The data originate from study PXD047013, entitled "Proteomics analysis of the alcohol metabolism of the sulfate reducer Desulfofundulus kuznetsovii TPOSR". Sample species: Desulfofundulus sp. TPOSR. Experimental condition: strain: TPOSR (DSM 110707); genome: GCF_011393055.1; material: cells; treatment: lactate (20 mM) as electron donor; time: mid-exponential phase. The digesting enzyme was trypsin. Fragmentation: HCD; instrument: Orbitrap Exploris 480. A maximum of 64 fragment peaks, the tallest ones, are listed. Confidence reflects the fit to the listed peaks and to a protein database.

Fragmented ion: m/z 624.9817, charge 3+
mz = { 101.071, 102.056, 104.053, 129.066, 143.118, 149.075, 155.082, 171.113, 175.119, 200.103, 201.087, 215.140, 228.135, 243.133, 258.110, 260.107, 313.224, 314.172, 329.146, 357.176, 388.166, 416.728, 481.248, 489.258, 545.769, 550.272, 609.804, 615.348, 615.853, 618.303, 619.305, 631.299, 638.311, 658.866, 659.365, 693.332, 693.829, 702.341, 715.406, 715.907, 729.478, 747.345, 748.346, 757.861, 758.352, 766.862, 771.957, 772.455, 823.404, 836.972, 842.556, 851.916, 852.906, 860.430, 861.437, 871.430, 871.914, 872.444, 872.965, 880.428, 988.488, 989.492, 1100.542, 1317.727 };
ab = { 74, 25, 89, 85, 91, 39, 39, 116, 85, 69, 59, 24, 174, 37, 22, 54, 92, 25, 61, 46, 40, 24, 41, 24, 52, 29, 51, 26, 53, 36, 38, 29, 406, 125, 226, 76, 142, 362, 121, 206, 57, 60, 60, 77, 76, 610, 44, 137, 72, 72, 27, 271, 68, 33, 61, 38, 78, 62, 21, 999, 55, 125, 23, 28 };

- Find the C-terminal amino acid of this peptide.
  Arginine, symbol R.

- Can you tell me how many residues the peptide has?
  17 residues in total.

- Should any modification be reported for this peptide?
  No modifications to list.

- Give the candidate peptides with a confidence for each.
  IGGLEQGQEELAGRMER
Conf.: confident, 99%

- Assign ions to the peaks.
  880.428 -> y16++ | 766.862 -> y13++ | 638.311 -> y11++ | 702.341 -> y12++ | 851.916 -> y15++ | 228.135 -> b3 | 693.829 -> y12-NH3++ | 171.113 -> b2 | 143.118 -> a2 | 104.053 -> imm. M | 175.119 -> y1 | 129.066 -> AG internal | 871.914 -> y16-NH3++ | 757.861 -> y13-H2O++ | 693.332 -> y12-H2O++ | 758.352 -> y13-NH3++ | 101.071 -> imm. Q | 823.404 -> y14++ | 545.769 -> y9++ | 609.804 -> y10++ | 357.176 -> GGLE internal | 481.248 -> y8++ | 619.305 -> prec-NH3+++ | 243.133 -> LE internal | 631.299 -> y5-NH3 | 102.056 -> imm. E | 314.172 -> ELA internal | 215.140 -> LE-CO internal | 416.728 -> y7++ | 258.110 -> EQ internal

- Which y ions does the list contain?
  y1, y7, y8, y9, y10, y11, y12, y13, y14, y15 and y16.

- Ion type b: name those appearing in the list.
  b2 and b3.

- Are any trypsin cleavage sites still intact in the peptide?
  Missed cleavage count: 1; located after R14.

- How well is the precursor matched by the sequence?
  Taking 624.9793 as the calculated m/z, the error equals +3.9 ppm.